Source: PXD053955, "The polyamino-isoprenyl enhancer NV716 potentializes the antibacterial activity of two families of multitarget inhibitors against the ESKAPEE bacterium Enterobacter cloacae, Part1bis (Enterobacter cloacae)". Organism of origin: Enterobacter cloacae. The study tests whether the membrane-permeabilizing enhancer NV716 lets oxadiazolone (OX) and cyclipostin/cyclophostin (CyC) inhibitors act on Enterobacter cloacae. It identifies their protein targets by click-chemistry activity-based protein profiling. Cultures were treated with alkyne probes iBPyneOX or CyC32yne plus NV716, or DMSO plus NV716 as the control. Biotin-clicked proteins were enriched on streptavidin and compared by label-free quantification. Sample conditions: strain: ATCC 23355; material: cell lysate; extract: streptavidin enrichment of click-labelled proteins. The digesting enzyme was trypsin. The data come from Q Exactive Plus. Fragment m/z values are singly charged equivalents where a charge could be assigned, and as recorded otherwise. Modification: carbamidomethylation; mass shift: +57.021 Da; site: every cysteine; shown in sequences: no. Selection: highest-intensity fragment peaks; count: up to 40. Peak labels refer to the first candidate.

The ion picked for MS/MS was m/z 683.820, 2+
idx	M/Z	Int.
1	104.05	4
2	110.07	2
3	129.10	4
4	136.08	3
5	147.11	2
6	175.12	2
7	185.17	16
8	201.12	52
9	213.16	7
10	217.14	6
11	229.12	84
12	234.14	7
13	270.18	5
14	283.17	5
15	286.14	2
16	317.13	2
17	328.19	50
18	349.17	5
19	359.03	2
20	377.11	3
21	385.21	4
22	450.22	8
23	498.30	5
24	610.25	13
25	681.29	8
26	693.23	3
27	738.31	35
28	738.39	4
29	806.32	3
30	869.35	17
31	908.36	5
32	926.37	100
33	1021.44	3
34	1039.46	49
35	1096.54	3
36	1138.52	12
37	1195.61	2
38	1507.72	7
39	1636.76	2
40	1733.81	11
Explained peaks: 147.11 = y1, 234.14 = y2, 349.17 = y3, 450.22 = y4, 610.25 = y5, 681.29 = y6, 738.31 = y7, 869.35 = y8, 926.37 = y9, 1039.46 = y10, 1138.52 = y11, 229.12 = b2, 328.19 = b3, 498.30 = b5, 129.10 = y1-H2O, 908.36 = y9-H2O, 1021.44 = y10-H2O, 201.12 = a2, 185.17 = internal IV-CO, 213.16 = internal IV, 270.18 = internal VIG, 317.13 = internal GMGA, 377.11 = internal CTD, 104.05 = imm M
Rank 1: DIVIGMGACTDSK
Match confidence: confident, 99%
Mods: only the fixed ones | Formula: C55H95N15O21S2 | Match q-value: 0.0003 | From protein: Purine nucleoside phosphorylase DeoD-type (deoD, A0A144DXX3) | Organism: Enterobacter cloacae | Measured neutral mass: 1365.625 Da | Stretches of unproven order: D1-I2